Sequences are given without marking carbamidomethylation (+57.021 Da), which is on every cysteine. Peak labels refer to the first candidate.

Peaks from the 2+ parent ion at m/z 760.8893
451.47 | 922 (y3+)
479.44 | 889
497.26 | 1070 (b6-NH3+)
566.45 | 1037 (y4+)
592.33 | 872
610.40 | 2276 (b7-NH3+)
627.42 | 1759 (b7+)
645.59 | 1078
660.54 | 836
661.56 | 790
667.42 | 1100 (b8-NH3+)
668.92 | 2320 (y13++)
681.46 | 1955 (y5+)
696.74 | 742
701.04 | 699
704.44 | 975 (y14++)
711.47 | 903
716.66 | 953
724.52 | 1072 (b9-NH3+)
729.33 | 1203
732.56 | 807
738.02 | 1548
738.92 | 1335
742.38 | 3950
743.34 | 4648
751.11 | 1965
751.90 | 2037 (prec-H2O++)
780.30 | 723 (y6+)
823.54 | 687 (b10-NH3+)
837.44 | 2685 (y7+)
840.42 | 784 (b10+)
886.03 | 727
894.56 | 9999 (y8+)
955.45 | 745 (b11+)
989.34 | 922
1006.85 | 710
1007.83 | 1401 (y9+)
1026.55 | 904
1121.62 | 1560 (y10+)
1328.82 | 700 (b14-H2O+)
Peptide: IAGSANLGGVDDLYR
Match confidence: high, 99%
PTMs: none; Formula: C65H105N19O23; Theoretical neutral mass: 1519.7631 Da; Explained intensity: 57%; Bonds covered: 10 of 14; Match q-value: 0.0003; Measured neutral mass: 1519.764 Da

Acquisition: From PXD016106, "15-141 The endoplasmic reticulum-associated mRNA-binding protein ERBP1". The sample originates from Trypanosoma brucei. Experimental condition: material: bloodstream-form cells, affinity-purified protein complexes; extract: tandem affinity purification eluate. The protein sample was treated with trypsin for digestion. Acquisition: CID on LTQ Orbitrap. Expect fragment mass errors of up to 0.5 m/z.